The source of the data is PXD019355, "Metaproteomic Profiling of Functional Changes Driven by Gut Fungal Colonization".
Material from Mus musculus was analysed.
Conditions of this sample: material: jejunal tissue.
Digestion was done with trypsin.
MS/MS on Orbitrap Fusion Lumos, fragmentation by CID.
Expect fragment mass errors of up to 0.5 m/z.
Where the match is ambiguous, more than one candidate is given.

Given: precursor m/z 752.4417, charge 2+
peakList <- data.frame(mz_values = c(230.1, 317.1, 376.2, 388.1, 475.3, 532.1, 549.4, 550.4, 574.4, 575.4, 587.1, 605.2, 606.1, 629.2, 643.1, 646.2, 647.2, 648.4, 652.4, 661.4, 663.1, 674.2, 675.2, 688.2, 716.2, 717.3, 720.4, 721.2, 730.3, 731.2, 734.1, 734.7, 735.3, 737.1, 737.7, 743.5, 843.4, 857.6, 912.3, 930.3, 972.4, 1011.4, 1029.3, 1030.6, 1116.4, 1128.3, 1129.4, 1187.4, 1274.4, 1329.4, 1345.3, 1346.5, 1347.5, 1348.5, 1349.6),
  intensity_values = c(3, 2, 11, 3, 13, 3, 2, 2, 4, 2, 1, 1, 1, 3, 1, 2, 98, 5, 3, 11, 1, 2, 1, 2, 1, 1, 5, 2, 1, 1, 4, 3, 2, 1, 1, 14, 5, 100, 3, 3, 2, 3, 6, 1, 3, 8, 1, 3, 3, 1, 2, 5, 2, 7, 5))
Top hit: (+229.16)-SASGDPVSVVK(+229.16), 0.99
Mods: a TMT 6/10/11-plex tag on the N-terminus and a TMT 6/10/11-plex tag on K11 | Elemental formula: C60[13C]8H116N14[15N]2O21 | Protein match: Microsomal triglyceride transfer protein large subunit (Mttp, O08601) | Order not fixed by the main ion series: S3-G4, P6-V7
Ion assignments:
317.1 b1
376.2 y1
388.1 b2
475.3 y2 or b3
532.1 b4
574.4 y3
629.2 b5-H2O
647.2 b5
648.4 b5 iso1
661.4 y4
743.5 parent-H2O²⁺
843.4 b7
857.6 y6
912.3 b8-H2O
930.3 b8
1116.4 y9
1128.3 b10
1129.4 b10 iso1
1187.4 y10